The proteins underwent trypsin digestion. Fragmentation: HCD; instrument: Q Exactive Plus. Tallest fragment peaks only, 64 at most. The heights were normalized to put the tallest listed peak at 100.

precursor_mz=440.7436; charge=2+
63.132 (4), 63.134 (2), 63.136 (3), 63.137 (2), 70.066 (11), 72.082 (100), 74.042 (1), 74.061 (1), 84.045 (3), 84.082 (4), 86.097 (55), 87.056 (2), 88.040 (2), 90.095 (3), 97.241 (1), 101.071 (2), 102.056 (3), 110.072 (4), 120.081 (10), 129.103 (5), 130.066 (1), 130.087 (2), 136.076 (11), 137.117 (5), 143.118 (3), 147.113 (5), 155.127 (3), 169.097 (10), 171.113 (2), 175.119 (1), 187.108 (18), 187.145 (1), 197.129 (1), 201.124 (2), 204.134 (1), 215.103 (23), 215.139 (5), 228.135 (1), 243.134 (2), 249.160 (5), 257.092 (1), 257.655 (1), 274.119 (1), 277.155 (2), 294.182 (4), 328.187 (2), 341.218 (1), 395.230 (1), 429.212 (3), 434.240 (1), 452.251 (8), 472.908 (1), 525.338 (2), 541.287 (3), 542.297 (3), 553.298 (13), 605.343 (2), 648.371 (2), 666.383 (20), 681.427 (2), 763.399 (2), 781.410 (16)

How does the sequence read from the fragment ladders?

The 2+ precursor at m/z 440.7436 corresponds to a neutral mass of 879.473 Da.

In the y series, reading runs from the C-terminus and begins at water plus a proton (19.018):
y1 147.113: +128.095 = K
y2 294.182: +147.069 = F
y3 395.230: +101.048 = T
y4 452.251: +57.021 = G
y5 553.298: +101.047 = T
y6 666.383: +113.085 = L/I
y7 781.410: +115.027 = D
MH+ - last y ion: 99.07 = V

b ladder, starting at 1.007 for a proton, read from the N-terminus:
b2 215.103: +214.096 = a gap consistent with D + V
b3 328.187: +113.084 = L/I

The peptide comes out as VDLTGTFK, calculated mass 879.470 Da. The masses do not tell L from I, so that choice is not read from the ladders.

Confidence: 0.99
Peak assignments: y1 147.113, y2 294.182, y3 395.230, y4 452.251, y5 553.298, y5++ 277.155, y6 666.383, y7 781.410, b2 215.103, b3 328.187, y1-H2O 129.103, y1-NH3 130.087, y4-H2O 434.240, y6-H2O 648.371, y7-H2O 763.399, a2 187.108, int(LT-CO) 187.145, int(LT-H2O) 197.129, int(LT) 215.139, V immonium 72.082, T immonium 74.061, K-NH3 immonium 84.082, L/I immonium 86.097, D immonium 88.040, F immonium 120.081